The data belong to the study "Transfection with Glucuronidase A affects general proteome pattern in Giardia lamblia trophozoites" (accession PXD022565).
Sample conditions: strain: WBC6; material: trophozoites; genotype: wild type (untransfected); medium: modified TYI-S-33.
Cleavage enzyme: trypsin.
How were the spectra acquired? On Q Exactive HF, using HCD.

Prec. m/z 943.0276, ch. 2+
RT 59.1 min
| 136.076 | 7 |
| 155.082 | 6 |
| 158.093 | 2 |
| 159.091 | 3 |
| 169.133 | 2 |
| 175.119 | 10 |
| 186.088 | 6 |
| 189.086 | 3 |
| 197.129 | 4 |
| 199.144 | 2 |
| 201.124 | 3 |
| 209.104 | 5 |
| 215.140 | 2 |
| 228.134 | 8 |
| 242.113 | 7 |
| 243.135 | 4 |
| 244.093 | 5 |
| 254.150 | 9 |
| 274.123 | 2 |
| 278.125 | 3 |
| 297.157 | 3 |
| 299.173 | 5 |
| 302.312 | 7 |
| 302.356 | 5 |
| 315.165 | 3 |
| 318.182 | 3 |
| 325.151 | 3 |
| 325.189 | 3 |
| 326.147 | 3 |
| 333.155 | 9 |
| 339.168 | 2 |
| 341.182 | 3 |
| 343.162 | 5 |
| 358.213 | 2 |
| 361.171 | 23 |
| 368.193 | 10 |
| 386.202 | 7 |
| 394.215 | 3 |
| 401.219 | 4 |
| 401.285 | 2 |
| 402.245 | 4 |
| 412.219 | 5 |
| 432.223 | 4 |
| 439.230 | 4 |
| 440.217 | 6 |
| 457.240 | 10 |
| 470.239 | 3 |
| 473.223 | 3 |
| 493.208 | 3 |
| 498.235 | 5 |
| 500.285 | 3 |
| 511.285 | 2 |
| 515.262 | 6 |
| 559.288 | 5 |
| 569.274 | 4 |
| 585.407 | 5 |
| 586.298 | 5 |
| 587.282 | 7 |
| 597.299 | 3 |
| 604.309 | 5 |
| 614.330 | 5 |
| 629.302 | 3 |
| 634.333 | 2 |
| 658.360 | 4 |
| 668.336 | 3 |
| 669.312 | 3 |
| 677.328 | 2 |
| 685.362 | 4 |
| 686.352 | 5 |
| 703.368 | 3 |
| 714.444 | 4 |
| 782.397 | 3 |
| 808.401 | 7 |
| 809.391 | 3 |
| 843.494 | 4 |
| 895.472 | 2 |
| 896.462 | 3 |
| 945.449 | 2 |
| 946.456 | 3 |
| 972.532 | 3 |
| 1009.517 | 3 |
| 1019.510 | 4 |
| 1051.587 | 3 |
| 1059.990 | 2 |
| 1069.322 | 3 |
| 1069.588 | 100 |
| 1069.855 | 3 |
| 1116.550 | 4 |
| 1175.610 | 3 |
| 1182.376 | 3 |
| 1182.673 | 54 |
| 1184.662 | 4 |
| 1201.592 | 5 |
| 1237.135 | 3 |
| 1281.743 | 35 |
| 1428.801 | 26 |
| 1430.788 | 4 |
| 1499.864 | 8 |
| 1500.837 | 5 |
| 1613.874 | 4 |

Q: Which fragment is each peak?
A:
| m/z | ion |
|---|---|
| 158.09 | y1-17 |
| 175.12 | y1 |
| 186.09 | NA internal |
| 201.12 | SL internal |
| 228.13 | LN internal |
| 254.15 | b3-18 |
| 297.16 | SLN-18 internal |
| 299.17 | LNA internal |
| 315.17 | SLN internal |
| 318.18 | AFV internal |
| 333.16 | NAF internal |
| 368.19 | b4-18 |
| 386.20 | b4 |
| 401.29 | y3 |
| 432.22 | NAFV internal |
| 439.23 | b5-18 |
| 440.22 | b5-17 |
| 457.24 | b5 |
| 585.41 | y5 |
| 586.30 | b6-18 |
| 587.28 | b6-17 |
| 604.31 | b6 |
| 669.31 | PEEEAL internal |
| 685.36 | b7-18 |
| 686.35 | b7-17 |
| 703.37 | b7 |
| 714.44 | y6 |
| 843.49 | y7 |
| 972.53 | y8 |
| 1051.59 | y9-18 |
| 1069.59 | y9 |
| 1182.67 | y10 |
| 1281.74 | y11 |
| 1428.80 | y12 |
| 1499.86 | y13 |
| 1613.87 | y14 |

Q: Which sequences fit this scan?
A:
#1 ASLNAFVLPEEEALLLR (high)

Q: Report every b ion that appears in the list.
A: b4, b5, b6 and b7.

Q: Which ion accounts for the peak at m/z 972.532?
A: That peak, m/z 972.532, is y8: the last 8 residues (EEEALLLR), charge 1+.

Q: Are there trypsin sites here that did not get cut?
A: No, none.